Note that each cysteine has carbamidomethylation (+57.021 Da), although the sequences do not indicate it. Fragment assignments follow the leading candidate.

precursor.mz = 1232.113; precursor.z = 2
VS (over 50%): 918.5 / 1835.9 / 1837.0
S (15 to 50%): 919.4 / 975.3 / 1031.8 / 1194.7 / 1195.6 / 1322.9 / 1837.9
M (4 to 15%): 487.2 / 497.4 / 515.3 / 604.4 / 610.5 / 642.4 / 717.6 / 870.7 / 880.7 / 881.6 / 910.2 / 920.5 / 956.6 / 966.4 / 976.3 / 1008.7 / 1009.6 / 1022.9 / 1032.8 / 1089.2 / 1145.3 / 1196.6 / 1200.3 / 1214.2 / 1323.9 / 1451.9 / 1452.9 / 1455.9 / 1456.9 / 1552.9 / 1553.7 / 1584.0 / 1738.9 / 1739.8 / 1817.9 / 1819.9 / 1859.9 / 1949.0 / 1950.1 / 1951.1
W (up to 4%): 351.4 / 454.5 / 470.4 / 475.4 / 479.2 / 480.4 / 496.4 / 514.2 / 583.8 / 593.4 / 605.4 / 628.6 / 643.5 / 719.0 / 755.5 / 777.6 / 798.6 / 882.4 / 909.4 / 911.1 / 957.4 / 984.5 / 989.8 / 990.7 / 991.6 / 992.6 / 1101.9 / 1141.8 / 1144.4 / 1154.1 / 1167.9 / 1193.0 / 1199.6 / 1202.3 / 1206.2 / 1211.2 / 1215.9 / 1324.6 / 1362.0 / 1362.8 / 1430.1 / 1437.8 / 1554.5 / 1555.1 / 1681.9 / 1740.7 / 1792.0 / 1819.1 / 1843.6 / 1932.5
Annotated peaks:
- y4, 475.4
- y5 +E, 604.4
- y6 +I, 717.6
- y7 +Y, 880.7
- y8 +Q, 1008.7
- y9 +W, 1194.7
- y10 +K, 1322.9
- y11 +E, 1451.9
- y12 +T, 1552.9
- y13 +E, 1681.9
- y14 +G, 1738.9
- y15 +P, 1835.9
- y15++, 918.5
- y16 +L, 1949.0
- y16++, 975.3
- y17++ +I, 1031.8
- y18++ +D, 1089.2
- b5, 515.3
- b6 +L, 628.6
- b11, 1141.8
- b13 +KW, 1455.9
- b14 +Q, 1584.0
- b16 +YI, 1859.9
- y8-NH3, 991.6
- y15-H2O, 1817.9
- b5-H2O, 497.4
- b6-H2O, 610.5
- b13-H2O, 1437.8
- a5, 487.2
- y5 isotope, 605.4
- y7 isotope, 881.6
- y8-NH3 isotope, 992.6
- y8 isotope, 1009.6
- y9 isotope, 1195.6
- y10 isotope, 1323.9
- y11 isotope, 1452.9
- b13 isotope, 1456.9
- y12 isotope, 1553.7
- y14 isotope, 1739.8
- y15 isotope, 1837.0
- y16 isotope, 1950.1
Possible identities:
1. GTQDILPGETEKWQYIEQTAR: confident, 99%
Molecular formula: C108H167N29O37
Monoisotopic mass: 2462.2078 Da
Matched intensity: 67%
Bonds covered: 15 of 20
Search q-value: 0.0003
From protein: Histidine--tRNA ligase (hisS, A0A7V9Z440)
Protein positions: 8-28
Neutral mass: 2462.211 Da
Stretches of unproven order: G1-Q3, Q18-R21

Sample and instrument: The sample was obtained from Thermaerobacillus caldiproteolyticus. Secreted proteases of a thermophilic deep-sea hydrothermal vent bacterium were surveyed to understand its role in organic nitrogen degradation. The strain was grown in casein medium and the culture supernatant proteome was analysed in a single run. Experimental condition: strain: 1A02591; material: culture supernatant (secretome); medium: casein medium (0.3% casein, 0.2% yeast extract, artificial seawater, pH 7.5); time: 12 h growth at 55°C; extract: TCA/acetone precipitated proteins, trypsin digest; genome: JAEILW000000000. The proteins were cleaved with trypsin. Instrument used: LTQ Orbitrap Elite. Fragmentation used: CID. Low-resolution MS/MS; allow 0.5 m/z on fragment masses.